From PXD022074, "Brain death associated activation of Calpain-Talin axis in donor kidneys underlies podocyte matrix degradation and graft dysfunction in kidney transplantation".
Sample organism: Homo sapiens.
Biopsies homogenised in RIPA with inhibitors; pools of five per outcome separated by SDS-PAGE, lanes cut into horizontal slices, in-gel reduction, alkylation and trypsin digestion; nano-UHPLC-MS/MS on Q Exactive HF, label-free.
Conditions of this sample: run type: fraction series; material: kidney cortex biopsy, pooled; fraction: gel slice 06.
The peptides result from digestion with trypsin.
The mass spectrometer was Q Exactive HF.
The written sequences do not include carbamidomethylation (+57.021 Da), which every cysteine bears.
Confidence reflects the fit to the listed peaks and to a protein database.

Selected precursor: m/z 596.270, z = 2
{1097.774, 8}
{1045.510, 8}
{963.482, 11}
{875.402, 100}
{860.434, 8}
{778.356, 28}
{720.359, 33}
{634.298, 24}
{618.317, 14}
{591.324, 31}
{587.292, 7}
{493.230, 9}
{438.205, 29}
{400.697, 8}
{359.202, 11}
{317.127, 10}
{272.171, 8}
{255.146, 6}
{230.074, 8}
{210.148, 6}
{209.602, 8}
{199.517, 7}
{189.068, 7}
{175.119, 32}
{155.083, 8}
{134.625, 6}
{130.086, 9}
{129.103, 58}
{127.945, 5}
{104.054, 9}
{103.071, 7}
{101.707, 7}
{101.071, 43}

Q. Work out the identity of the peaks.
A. imm. Q at 101.071, imm. M at 104.054, internal-PG at 155.083, y(1) at 175.119, b(2) at 189.068, b(3) at 317.127, y(3) at 359.202, y(9)^2 at 438.205, y(10)-H2O^2 at 493.230, y(6) at 634.298, y(8) at 778.356, y(9) at 875.402

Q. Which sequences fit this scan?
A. MGQPGSGSMPSR
Confidence: 90%

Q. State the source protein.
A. Ataxin-2 (ATXN2, Q99700), residues 516 to 527.